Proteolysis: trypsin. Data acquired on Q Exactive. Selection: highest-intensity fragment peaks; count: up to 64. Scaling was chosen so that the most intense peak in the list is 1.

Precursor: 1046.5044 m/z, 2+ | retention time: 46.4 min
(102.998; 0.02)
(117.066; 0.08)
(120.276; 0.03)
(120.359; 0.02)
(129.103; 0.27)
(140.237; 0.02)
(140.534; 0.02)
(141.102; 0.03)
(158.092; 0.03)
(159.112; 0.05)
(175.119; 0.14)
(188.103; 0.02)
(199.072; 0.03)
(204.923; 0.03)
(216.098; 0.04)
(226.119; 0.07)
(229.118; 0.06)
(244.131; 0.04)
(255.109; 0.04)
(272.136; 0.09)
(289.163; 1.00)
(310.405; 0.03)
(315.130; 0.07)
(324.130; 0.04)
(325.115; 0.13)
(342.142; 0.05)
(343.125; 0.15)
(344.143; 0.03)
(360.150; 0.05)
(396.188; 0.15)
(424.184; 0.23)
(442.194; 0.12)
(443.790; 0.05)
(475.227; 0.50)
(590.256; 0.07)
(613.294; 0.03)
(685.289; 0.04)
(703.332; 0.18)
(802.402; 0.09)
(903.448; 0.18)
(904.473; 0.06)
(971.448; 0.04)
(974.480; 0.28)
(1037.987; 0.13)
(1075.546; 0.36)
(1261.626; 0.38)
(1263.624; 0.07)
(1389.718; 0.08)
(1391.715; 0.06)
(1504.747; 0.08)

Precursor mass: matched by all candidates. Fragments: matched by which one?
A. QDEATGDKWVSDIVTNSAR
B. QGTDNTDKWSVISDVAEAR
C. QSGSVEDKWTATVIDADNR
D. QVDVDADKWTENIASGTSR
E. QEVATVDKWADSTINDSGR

C: QSGSVEDKWTATVIDADNR. Ion matches (b and y): 1 for A, 2 for B, 14 for C, 1 for D and 1 for E.

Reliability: 99%
Peak annotations: 175.12 y1 +R, 289.16 y2 +N, 475.23 y4 +AD, 590.26 y5 +D, 703.33 y6 +I, 802.40 y7 +V, 903.45 y8 +T, 974.48 y9 +A, 1075.55 y10 +T, 1261.63 y11 +W, 1389.72 y12 +K, 1504.75 y13 +D, 216.10 b2 +QS, 360.15 b4 +GS, 158.09 y1-17, 272.14 y2-17, 199.07 b2-17, 255.11 b3-18, 342.14 b4-18, 343.13 b4-17, 442.19 b5-17, 685.29 b7-18, 188.10 a2, 1037.99 prec-17(2+), 229.12 internal VE, 244.13 internal DK